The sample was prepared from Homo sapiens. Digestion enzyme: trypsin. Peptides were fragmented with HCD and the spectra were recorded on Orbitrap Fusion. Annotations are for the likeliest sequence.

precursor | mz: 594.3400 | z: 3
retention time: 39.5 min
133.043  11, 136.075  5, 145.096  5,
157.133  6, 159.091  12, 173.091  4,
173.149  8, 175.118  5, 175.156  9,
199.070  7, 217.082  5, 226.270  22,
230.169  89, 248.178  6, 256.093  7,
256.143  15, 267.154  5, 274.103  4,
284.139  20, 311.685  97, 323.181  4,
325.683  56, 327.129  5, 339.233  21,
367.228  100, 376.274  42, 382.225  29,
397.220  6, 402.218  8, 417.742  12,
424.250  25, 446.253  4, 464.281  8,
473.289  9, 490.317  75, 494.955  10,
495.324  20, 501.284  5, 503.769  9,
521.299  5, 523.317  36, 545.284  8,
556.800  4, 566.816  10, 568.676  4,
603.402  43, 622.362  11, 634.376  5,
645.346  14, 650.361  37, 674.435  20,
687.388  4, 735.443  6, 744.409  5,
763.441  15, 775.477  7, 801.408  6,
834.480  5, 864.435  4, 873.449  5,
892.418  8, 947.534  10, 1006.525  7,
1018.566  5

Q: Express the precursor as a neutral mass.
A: That works out to 1779.998 Da: (m/z − 1.00728) × 3.

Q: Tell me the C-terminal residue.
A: Lysine (K)

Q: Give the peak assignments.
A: 376.274 is y1; 490.317 is y2; 603.402 is y3; 674.435 is y4; 775.477 is y5; 947.534 is y7; 1018.566 is y8; 367.228 is b1; 464.281 is b2; 650.361 is b3; 325.683 is b3(2+); 763.441 is b4; 382.225 is b4(2+); 834.480 is b5; 417.742 is b5(2+); 446.253 is b6(2+); 1006.525 is b7; 503.769 is b7(2+); 473.289 is y2-NH3; 545.284 is b8-H2O(2+); 339.233 is a1; 622.362 is a3; 735.443 is a4; 145.096 is TA-CO internal; 173.091 is TA internal; 199.070 is DT-H2O internal; 217.082 is DT internal; 256.093 is GDT-H2O internal; 256.143 is PW-CO internal; 274.103 is GDT internal; 284.139 is PW internal; 397.220 is PWI internal; 159.091 is imm. W; 230.169 is cleaved tag

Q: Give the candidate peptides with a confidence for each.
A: [TMT6plex]-HPWIAGDTALNK[TMT6plex]
Match probability: 99%

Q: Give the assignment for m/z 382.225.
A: m/z 382.225 is b4(2+): the first 4 residues (HPWI), charge 2+.